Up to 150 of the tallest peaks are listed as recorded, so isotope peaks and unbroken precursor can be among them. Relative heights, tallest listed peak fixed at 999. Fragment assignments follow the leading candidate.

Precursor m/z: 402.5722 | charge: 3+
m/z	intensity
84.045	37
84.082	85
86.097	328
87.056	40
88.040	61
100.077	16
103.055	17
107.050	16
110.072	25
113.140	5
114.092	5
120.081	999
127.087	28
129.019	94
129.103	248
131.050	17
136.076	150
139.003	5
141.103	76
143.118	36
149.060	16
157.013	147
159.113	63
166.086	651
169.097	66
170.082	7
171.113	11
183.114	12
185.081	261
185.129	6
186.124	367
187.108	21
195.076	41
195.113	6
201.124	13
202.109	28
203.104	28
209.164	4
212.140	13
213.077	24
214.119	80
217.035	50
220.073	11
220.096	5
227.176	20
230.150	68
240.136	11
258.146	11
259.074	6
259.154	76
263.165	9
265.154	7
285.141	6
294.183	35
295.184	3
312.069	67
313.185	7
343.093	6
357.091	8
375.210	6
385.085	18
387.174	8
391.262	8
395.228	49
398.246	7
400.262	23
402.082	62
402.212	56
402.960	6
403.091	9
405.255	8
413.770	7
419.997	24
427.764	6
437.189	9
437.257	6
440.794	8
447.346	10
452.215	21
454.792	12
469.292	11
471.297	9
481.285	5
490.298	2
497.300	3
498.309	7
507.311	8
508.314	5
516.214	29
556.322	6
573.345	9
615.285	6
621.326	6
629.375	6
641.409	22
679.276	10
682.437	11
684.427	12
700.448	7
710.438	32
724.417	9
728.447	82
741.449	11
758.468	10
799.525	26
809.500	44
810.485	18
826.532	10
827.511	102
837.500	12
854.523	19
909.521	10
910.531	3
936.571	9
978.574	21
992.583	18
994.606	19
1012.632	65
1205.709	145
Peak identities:
166.086 → y1+ +F
265.154 → y2+ +V
992.583 → y9+
214.119 → b2+ +NV
313.185 → b3+ +V
469.292 → b4+ +R
556.322 → b5+ +S
684.427 → b6+ +K
741.449 → b7+ +G
854.523 → b8+ +L
427.764 → b8++
724.417 → b7-NH3+
837.500 → b8-NH3+
87.056 → a1+
186.124 → a2+
826.532 → a8+
1205.709 → prec+
143.118 → int GL-CO
159.113 → int SV-CO
169.097 → int SV-H2O
171.113 → int GL
183.114 → int LS-H2O
187.108 → int SV
201.124 → int LS
240.136 → int GLS-H2O
258.146 → int GLS
84.082 → imm(K-NH3)
86.097 → imm(L/I)
120.081 → imm(F)
Suggested sequence: NVVRSKGLSVF
Est. probability: 0.99
Modifications: none
Chemical formula: C54H92N16O15
Precursor mass error: +1.6 ppm
Intensity explained: 53%
Bond coverage: 9 of 10
Precursor neutral mass: 1204.695 Da
Order not shown by the fragments: N1-V2

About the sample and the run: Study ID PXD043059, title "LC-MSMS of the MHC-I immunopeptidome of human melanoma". The origin of the sample is Homo sapiens. The sample: extract: MHC class I immunoprecipitated peptides. The samples were not digested with a protease. The measurements were made on orbitrap.